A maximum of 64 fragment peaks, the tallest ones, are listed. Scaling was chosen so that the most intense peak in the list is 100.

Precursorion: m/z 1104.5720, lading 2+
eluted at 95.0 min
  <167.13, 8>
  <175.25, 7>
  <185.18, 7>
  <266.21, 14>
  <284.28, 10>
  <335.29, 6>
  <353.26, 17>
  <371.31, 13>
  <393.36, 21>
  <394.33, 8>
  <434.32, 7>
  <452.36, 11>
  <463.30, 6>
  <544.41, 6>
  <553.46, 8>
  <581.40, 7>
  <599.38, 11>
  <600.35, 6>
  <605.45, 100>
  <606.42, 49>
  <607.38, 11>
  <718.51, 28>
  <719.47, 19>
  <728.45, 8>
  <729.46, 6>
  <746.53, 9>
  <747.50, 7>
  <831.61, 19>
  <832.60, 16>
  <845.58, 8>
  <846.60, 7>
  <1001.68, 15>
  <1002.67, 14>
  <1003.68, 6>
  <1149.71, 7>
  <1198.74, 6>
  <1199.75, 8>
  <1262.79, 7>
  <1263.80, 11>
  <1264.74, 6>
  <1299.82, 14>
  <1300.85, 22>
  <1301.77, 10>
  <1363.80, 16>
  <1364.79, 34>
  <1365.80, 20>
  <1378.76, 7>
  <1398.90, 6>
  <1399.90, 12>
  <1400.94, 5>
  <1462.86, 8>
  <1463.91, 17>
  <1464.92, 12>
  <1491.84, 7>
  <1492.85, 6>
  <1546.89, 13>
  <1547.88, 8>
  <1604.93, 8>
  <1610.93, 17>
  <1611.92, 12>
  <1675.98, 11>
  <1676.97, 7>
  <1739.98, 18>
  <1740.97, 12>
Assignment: PSVSVEFVTNM[+15.9949]GIIIPDFAR (99%)
PTMs: oxidation on M11; Molecular formula: C100H158N24O30S; Explained intensity: 47%; Backbone bonds with an ion: 14 of 19; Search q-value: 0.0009; Neutral mass: 2207.129 Da; Residues whose order the peaks leave open: P1-S2, V5-E6, N10-M11, P16-D17, F18-A19
Ion assignments:
  <167.13, 8> [b2-H2O]
  <175.25, 7> [y1]
  <185.18, 7> [b2]
  <266.21, 14> [b3-H2O]
  <284.28, 10> [b3]
  <335.29, 6> [unknown]
  <353.26, 17> [b4-H2O]
  <371.31, 13> [b4]
  <393.36, 21> [y3]
  <394.33, 8> [y3+i]
  <434.32, 7> [unknown]
  <452.36, 11> [b5-H2O]
  <463.30, 6> [unknown]
  <544.41, 6> [unknown]
  <553.46, 8> [unknown]
  <581.40, 7> [b6-H2O]
  <599.38, 11> [b6]
  <600.35, 6> [unknown]
  <605.45, 100> [y5]
  <606.42, 49> [y5+i]
  <607.38, 11> [unknown]
  <718.51, 28> [y6]
  <719.47, 19> [unknown]
  <728.45, 8> [b7-H2O]
  <729.46, 6> [unknown]
  <746.53, 9> [b7]
  <747.50, 7> [unknown]
  <831.61, 19> [y7]
  <832.60, 16> [unknown]
  <845.58, 8> [b8]
  <846.60, 7> [unknown]
  <1001.68, 15> [y9]
  <1002.67, 14> [unknown]
  <1003.68, 6> [unknown]
  <1149.71, 7> [unknown]
  <1198.74, 6> [unknown]
  <1199.75, 8> [unknown]
  <1262.79, 7> [y11]
  <1263.80, 11> [unknown]
  <1264.74, 6> [b12]
  <1299.82, 14> [unknown]
  <1300.85, 22> [unknown]
  <1301.77, 10> [unknown]
  <1363.80, 16> [y12]
  <1364.79, 34> [unknown]
  <1365.80, 20> [unknown]
  <1378.76, 7> [unknown]
  <1398.90, 6> [unknown]
  <1399.90, 12> [unknown]
  <1400.94, 5> [unknown]
  <1462.86, 8> [unknown]
  <1463.91, 17> [unknown]
  <1464.92, 12> [unknown]
  <1491.84, 7> [unknown]
  <1492.85, 6> [unknown]
  <1546.89, 13> [unknown]
  <1547.88, 8> [unknown]
  <1604.93, 8> [unknown]
  <1610.93, 17> [unknown]
  <1611.92, 12> [unknown]
  <1675.98, 11> [unknown]
  <1676.97, 7> [unknown]
  <1739.98, 18> [unknown]
  <1740.97, 12> [unknown]

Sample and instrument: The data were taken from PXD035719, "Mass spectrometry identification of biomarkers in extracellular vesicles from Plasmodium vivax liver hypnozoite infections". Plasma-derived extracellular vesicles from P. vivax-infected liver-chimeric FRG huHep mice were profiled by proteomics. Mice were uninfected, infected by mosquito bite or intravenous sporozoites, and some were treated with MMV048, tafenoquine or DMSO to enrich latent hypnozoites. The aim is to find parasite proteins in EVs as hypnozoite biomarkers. Sample details: material: plasma extracellular vesicles. The protease used was trypsin. How were the spectra acquired? On Orbitrap Fusion Lumos, using HCD. Low-resolution MS/MS; allow 0.5 m/z on fragment masses.